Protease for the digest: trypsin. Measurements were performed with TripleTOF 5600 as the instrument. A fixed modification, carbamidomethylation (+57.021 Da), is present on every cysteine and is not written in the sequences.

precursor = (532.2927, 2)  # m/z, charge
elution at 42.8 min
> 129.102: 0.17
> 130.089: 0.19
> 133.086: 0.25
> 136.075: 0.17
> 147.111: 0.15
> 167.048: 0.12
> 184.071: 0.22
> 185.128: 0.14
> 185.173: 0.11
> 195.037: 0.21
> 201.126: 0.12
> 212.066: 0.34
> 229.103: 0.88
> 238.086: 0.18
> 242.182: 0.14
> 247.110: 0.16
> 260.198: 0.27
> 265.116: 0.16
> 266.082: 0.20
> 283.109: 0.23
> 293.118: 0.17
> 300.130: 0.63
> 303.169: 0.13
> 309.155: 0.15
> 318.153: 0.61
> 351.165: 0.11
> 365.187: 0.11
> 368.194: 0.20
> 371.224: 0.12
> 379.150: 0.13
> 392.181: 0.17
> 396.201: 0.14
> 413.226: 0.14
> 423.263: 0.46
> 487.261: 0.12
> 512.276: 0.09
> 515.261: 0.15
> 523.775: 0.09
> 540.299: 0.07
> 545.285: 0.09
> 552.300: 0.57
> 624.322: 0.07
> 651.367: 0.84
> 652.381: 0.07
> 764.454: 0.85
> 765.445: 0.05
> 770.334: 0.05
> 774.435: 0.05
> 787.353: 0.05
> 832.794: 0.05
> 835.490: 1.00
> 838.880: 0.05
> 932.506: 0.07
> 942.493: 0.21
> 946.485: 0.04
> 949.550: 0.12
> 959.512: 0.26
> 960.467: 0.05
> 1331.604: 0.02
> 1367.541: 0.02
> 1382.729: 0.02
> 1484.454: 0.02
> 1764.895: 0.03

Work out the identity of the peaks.
mz,ion
147.111,y1 +K
260.198,y2 +L
423.263,y3 +Y
552.300,y4 +E
651.367,y5 +V
764.454,y6 +L
835.490,y7 +A
949.550,y8 +N
300.130,b3 +NNA
512.276,b5 +LV
129.102,y1-H2O
932.506,y8-NH3
212.066,b2-NH3
283.109,b3-NH3
787.353,b7-NH3
523.775,precursor-NH3^2
185.128,internal-AL
392.181,internal-VEY
136.075,Imm-Y

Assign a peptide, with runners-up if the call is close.
- NNALVEYLK: 99%

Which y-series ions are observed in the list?
y1, y2, y3, y4, y5, y6, y7 and y8.